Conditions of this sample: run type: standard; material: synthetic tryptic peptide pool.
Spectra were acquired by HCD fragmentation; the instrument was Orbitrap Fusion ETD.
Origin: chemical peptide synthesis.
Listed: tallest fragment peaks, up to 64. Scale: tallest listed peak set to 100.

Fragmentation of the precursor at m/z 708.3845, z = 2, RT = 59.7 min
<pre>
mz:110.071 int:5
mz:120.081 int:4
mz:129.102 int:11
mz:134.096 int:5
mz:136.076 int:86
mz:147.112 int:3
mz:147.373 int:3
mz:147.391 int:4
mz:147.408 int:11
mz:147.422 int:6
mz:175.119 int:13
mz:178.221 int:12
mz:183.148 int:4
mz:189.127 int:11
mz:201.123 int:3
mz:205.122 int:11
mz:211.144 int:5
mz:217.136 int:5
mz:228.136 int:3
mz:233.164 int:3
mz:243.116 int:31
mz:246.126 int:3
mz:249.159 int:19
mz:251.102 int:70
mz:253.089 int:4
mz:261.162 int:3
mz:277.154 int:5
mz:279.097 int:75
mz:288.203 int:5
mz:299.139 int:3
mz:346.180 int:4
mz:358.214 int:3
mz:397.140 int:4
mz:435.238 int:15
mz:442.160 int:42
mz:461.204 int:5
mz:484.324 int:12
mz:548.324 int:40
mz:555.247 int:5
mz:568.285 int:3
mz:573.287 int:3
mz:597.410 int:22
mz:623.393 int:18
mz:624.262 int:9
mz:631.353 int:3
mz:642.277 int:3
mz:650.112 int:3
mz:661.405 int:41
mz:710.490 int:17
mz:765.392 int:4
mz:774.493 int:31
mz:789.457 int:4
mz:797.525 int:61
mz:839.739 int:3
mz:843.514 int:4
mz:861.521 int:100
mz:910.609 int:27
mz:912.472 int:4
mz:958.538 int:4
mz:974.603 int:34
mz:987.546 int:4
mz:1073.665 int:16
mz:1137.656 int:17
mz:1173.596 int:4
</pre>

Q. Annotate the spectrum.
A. y1 (175.119), y2 (288.203), y3 (435.238), y4 (548.324), y5 (661.405), y6 (774.493), y7 (861.521), y8 (974.603), b2 (279.097), b3 (442.160), b4 (555.247), b5 (642.277), y4-CH4SO (484.324), y5-CH4SO (597.410), y6-CH4SO (710.490), y7-CH4SO (797.525), y7-H2O (843.514), y8-CH4SO (910.609), y9-CH4SO (1073.665), b5-H2O (624.262), a2 (251.102), int(LS) (201.123), int(YL-CO) (249.159), int(YL) (277.154), imm(Y) (136.076)

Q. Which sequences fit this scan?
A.
1. DYYLSLLLM[Oxidation]LR: 0.99

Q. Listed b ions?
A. b2, b3, b4 and b5.

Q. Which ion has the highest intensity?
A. That peak, m/z 861.521, is y7: the last 7 residues (SLLLMLR), charge 1+.

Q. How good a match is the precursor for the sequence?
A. +1.0 ppm, based on a calculated m/z of 708.3838.

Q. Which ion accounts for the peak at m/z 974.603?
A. Ion: y8. m/z: 974.603. Corresponds to the last 8 residues (LSLLLMLR), charge 1+.